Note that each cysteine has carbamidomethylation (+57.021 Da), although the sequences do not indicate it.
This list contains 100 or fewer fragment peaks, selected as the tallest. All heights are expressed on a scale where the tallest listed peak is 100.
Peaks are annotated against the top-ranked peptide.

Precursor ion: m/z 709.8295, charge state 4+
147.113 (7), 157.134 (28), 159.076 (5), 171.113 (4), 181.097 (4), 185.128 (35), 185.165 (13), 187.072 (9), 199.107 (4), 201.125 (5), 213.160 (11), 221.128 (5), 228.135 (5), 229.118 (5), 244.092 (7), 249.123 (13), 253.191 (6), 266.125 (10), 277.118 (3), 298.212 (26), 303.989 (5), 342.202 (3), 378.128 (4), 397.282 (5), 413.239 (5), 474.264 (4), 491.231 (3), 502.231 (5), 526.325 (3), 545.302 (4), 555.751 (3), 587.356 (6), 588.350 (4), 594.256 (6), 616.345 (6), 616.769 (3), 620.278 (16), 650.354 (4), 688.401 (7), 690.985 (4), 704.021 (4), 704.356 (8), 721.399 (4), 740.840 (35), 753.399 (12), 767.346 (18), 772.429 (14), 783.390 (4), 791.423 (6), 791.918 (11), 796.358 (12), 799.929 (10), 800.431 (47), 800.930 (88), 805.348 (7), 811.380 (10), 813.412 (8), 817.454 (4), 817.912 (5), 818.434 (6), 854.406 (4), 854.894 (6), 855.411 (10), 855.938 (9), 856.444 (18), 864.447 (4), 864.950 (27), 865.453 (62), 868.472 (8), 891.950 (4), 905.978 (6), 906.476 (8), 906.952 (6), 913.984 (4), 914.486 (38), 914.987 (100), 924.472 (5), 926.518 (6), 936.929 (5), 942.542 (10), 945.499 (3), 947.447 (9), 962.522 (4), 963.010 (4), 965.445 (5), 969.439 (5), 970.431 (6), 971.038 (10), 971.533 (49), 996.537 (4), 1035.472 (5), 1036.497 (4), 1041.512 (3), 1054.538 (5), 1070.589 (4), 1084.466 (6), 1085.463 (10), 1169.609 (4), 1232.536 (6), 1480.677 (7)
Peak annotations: none
Call: no peptide assigned
Measured neutral mass: 2835.289 Da

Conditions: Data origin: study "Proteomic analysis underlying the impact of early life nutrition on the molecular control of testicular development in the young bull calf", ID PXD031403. The sample was taken from Bos taurus. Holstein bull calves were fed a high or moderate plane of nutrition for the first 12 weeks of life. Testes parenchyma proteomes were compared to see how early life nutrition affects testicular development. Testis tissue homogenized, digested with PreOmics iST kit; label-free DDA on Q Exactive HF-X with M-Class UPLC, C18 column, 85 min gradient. Experimental condition: material: testes parenchyma. The peptides result from digestion with trypsin. Ion dissociation was performed by HCD.